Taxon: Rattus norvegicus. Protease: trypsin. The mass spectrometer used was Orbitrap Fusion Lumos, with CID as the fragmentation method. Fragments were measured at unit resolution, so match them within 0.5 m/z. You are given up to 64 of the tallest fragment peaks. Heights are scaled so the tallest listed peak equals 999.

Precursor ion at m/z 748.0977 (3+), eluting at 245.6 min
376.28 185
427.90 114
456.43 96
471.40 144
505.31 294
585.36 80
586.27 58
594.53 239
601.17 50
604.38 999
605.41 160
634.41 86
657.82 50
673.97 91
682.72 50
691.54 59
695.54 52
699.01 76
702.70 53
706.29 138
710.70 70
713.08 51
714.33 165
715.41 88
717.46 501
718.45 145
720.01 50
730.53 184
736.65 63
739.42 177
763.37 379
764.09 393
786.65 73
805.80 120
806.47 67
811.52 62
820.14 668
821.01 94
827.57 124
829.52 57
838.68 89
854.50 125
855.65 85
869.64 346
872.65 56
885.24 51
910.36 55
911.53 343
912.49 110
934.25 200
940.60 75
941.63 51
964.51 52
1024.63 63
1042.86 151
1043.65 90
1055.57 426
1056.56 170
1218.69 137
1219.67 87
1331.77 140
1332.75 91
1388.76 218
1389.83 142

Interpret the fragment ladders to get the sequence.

A neutral mass of 2241.271 Da follows from the precursor at m/z 748.0977 with charge 3+.

y ions: C-terminus first, starting mass water plus a proton (19.018):
y1 376.28: +357.26 = K(+229.16)
y2 505.31: +129.03 = E
y3 604.38: +99.07 = V
y4 717.46: +113.08 = L/I
y5 854.50: +137.04 = H
y6 911.53: +57.03 = G
y7 1024.63: +113.10 = L/I
The last y ion falls 1217.65 short of MH+, which corresponds to an unresolved gap

The b ions, taken from the N-terminus, build up from a proton (1.007):
b(n) 585.36: +584.35 = an unresolved gap
b(n) 714.33: +128.97 = E
b(n) 827.57: +113.24 = L/I
b(n) 940.60: +113.03 = L/I
b(n) 1055.57: +114.97 = D
b(n) 1218.69: +163.12 = Y
b(n) 1331.77: +113.08 = L/I
b(n) 1388.76: +56.99 = G

These singly charged ions give only part of the sequence: <584.35>ELLDYLGHLVEK(tmt). Read L as L or I.

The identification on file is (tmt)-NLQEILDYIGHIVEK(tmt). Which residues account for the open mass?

Gap 584.35 -> (tmt)-NLQ (584.349)
The whole peptide comes to 2241.277 Da, against 2241.271 measured.

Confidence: almost certain
What each peak is: 376.28 y1 | 427.90 y5(2+) | 456.43 y6(2+) | 505.31 y2 | 585.36 b3 | 594.53 y8(2+) | 604.38 y3 | 605.41 y3 isotope | 714.33 b4 | 715.41 b4 isotope | 717.46 y4 | 718.45 y4 isotope | 763.37 b11(2+) | 820.14 b12(2+) | 827.57 b5 | 829.52 y12(2+) | 854.50 y5 | 855.65 y5 isotope | 869.64 b13(2+) | 911.53 y6 | 912.49 y6 isotope | 934.25 b14(2+) | 940.60 b6 | 941.63 b6 isotope | 1024.63 y7 | 1055.57 b7 | 1056.56 b7 isotope | 1218.69 b8 | 1219.67 b8 isotope | 1331.77 b9 | 1332.75 b9 isotope | 1388.76 b10 | 1389.83 b10 isotope